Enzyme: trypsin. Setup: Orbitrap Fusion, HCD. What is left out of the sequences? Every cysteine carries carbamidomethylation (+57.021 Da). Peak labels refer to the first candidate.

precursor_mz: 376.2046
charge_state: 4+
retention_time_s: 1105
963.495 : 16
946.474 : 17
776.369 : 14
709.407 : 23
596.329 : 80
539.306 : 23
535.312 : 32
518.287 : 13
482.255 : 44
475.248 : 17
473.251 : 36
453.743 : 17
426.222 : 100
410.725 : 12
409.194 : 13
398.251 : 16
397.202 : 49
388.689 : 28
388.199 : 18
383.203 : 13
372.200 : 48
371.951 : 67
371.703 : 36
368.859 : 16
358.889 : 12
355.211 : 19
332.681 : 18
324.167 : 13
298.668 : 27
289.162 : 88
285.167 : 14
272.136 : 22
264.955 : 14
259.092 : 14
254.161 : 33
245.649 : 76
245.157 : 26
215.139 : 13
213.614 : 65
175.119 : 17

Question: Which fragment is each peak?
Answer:
* 175.119 = y(1)
* 289.162 = y(2)
* 426.222 = y(3)
* 213.614 = y(3)++
* 539.306 = y(4)
* 596.329 = y(5)
* 298.668 = y(5)++
* 709.407 = y(6)
* 355.211 = y(6)++
* 368.859 = y(9)+++
* 285.167 = b(2)
* 398.251 = b(3)
* 535.312 = b(4)
* 332.681 = b(5)++
* 397.202 = b(6)++
* 453.743 = b(7)++
* 963.495 = b(8)
* 482.255 = b(8)++
* 272.136 = y(2)-NH3
* 409.194 = y(3)-NH3
* 475.248 = y(8)-H2O++
* 518.287 = b(4)-NH3
* 324.167 = b(5)-NH3++
* 776.369 = b(6)-NH3
* 388.199 = b(6)-H2O++
* 388.689 = b(6)-NH3++
* 946.474 = b(8)-NH3
* 473.251 = b(8)-H2O++
* 371.703 = p-H2O++++
* 371.951 = p-NH3++++
* 259.092 = int EQ[+0.9840]
* 372.200 = p-NH3++++ iso1

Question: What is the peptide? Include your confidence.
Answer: QRLHEQ[+0.9840]LGLHNR, very high

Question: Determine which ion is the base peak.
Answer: m/z 426.222 represents y(3), namely the last 3 residues (HNR), charge 1+.

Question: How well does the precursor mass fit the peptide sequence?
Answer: A theoretical m/z of 376.2050 puts the error at -1.1 ppm.

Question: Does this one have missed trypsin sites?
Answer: The count is 1, after R2.